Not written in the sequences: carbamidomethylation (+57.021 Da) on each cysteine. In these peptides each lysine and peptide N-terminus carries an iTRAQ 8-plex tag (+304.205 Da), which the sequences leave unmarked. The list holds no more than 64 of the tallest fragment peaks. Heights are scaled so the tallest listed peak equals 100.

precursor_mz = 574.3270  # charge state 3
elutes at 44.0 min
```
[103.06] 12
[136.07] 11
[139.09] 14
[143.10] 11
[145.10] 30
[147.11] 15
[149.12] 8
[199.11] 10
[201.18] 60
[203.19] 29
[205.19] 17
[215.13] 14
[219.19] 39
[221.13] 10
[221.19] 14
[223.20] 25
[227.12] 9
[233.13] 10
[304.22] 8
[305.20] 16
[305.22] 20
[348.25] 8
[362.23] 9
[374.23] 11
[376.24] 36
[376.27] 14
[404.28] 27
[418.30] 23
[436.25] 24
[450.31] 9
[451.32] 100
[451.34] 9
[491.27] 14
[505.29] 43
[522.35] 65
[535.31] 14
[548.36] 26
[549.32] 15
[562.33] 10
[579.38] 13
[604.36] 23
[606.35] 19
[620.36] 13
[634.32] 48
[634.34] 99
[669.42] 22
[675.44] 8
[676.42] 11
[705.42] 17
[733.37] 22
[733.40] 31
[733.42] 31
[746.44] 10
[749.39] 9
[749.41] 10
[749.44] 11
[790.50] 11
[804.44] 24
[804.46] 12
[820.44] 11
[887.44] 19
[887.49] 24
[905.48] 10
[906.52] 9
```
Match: AEEVATFFAK
Est. probability: 0.99
Could also be: none
Modified residues: only the fixed ones
Chemical formula: C66[13C]14H125N17[15N]2O22
Calculated monoisotopic mass: 1719.9657 Da
Matched intensity: 35%
Bonds covered: 9 of 9
From protein: DNA topoisomerase I (TOP1, A0ABI7ZFF4)
Residues the ladder does not order: none
Peaks accounted for: {"y1": 451.32, "b3": 634.34, "y2": 522.35, "b2": 505.29, "b1": 376.24, "b4": 733.40, "b6-H2O": 887.49, "b5": 804.44, "y3": 669.42, "y7-H2O(2+)": 535.31, "b6": 905.48, "a1": 348.25}

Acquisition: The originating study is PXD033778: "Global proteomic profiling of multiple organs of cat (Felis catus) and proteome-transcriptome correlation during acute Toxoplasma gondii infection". Sampled organism(s): Felis catus. The sample: time: 7 days post-infection. Digestion was done with trypsin. Instrument = TripleTOF 5600.